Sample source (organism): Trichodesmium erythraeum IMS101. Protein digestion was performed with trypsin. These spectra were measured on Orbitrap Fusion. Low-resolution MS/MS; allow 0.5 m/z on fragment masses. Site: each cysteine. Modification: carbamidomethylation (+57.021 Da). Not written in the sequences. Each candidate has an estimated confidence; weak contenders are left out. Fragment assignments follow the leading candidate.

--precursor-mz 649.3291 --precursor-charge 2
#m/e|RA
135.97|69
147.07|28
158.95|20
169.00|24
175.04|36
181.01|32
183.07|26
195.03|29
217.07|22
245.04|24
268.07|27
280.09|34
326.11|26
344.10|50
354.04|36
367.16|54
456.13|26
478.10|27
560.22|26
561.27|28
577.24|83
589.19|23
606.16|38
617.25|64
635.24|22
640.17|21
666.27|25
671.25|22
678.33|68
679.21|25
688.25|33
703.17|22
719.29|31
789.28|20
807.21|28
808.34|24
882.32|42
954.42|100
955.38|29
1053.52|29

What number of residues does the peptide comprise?
It contains 11 residues.

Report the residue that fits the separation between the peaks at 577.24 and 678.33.
It works out to 101.09, which fits threonine (T) (residue mass 101.05).

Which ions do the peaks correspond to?
147.07	y1
367.16	y3
577.24	y5
678.33	y6
954.42	y8
1053.52	y9
245.04	b2
344.10	b3
560.22	y5-NH3
789.28	y7-H2O
326.11	b3-H2O
703.17	b6-H2O
217.07	a2
640.17	precursor-H2O++
135.97	Imm-Y
679.21	y6 isotope
955.38	y8 isotope

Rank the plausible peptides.
M[+15.9949]PVFETPIGYK (confidence 99%)

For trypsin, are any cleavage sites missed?
None present.

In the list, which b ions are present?
b2 and b3.